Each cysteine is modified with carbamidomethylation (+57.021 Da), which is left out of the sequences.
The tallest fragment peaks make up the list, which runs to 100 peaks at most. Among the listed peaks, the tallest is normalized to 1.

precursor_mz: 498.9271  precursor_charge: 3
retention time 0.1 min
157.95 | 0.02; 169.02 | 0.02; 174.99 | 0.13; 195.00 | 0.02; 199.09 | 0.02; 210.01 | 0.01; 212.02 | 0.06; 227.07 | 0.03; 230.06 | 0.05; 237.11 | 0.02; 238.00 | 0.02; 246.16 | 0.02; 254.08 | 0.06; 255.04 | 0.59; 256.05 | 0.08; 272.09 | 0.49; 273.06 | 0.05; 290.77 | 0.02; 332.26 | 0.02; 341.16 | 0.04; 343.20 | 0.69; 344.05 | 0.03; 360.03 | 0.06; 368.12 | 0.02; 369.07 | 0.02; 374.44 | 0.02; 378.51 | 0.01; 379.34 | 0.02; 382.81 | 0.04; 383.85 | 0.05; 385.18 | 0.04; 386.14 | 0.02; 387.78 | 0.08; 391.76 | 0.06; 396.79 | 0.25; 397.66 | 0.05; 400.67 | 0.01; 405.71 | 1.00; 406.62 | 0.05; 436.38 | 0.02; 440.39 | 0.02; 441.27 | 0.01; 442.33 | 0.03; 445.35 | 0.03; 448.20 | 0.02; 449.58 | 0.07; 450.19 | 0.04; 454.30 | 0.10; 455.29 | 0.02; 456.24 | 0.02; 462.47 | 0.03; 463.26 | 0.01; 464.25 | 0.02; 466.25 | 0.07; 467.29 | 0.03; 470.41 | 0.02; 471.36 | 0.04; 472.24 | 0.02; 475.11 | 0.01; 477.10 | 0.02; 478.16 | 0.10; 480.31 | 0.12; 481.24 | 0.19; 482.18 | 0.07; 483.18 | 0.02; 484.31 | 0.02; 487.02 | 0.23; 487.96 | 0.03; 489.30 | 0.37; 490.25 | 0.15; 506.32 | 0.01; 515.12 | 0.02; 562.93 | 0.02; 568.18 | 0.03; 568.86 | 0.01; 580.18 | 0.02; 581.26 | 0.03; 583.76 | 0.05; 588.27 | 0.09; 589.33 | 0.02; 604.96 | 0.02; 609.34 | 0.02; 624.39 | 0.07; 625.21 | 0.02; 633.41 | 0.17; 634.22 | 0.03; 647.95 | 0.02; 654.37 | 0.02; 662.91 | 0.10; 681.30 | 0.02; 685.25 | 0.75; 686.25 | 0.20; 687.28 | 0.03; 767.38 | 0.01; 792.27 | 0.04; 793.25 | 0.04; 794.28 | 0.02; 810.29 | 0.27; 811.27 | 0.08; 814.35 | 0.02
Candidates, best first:
* TKVHNTEPVENAR (prob. 0.99)
Monoisotopic mass: 1493.7587 Da | Matched intensity: 53% | Cleavages seen: 8 of 12 | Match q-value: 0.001 | Protein: Nucleobindin-2 (Nucb2, P81117) | Residues: 32-44 | Organism: Mus musculus | Measured neutral mass: 1493.759 Da | Order not fixed by the main ion series: T1-K2, V3-H4, E10-A12
Peak annotations: 174.99 = y1 +R | 489.30 = y4 +ENA | 588.27 = y5 +V | 685.25 = y6 +P | 343.20 = y6^2+ | 814.35 = y7 +E | 633.41 = y11^2+ | 230.06 = b2 +TK | 466.25 = b4 +VH | 580.18 = b5 +N | 810.29 = b7 +TE | 405.71 = b7^2+ | 454.30 = b8^2+ +P | 396.79 = b7-H2O^2+ | 467.29 = b4 13C | 490.25 = y4 13C | 589.33 = y5 13C | 686.25 = y6 13C | 811.27 = b7 13C

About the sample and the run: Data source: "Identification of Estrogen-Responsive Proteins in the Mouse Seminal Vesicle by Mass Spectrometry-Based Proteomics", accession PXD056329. Source organism: Mus musculus. Proteolysis: trypsin. Spectra from LTQ Orbitrap Velos. Low-resolution MS/MS; allow 0.5 m/z on fragment masses.